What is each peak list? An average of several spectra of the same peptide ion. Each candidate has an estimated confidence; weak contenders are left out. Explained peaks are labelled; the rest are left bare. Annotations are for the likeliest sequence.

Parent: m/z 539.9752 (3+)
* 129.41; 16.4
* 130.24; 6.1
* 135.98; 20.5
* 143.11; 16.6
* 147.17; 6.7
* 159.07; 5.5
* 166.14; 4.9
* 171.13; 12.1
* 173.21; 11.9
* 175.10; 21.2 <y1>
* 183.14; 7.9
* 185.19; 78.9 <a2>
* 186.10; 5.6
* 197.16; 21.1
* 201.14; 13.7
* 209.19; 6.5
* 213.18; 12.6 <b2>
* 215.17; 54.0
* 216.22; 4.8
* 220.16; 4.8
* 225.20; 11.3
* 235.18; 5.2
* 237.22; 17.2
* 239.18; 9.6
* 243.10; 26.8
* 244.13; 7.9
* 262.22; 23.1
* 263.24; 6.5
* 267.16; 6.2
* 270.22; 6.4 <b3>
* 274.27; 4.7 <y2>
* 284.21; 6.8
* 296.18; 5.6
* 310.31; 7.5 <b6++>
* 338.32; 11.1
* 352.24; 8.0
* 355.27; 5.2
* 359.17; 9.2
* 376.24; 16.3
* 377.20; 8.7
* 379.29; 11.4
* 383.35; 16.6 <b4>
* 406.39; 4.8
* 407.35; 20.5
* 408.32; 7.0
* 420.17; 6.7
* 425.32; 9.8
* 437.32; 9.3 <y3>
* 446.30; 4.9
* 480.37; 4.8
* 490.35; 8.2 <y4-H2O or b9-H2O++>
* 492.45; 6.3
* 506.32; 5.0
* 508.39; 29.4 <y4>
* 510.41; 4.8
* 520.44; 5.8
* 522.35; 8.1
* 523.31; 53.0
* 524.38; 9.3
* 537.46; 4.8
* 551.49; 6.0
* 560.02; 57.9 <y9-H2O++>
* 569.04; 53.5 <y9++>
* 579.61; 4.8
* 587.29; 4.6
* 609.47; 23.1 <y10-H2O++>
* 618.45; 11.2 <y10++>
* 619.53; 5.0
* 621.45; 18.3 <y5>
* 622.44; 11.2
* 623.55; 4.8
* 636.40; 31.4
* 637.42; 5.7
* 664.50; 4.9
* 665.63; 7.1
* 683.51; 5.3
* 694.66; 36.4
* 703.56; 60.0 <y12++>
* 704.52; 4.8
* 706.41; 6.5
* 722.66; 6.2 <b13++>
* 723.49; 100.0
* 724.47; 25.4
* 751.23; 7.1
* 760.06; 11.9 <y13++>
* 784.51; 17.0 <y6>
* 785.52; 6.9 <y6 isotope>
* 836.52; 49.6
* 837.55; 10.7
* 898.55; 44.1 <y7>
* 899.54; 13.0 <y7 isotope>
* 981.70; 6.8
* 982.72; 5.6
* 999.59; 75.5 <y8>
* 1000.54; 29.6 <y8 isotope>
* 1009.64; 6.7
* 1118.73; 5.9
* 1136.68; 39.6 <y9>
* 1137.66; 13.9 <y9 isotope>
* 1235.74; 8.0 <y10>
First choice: VIGIVHTNYLAYVR (0.99)
Mods: none | Calculated monoisotopic mass: 1616.9039 Da | Backbone bonds with an ion: 13 of 13 | Order not fixed by the main ion series: none

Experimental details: The sample was sourced from Zea mays. The method of fragmentation was HCD. Expect fragment mass errors of up to 0.5 m/z.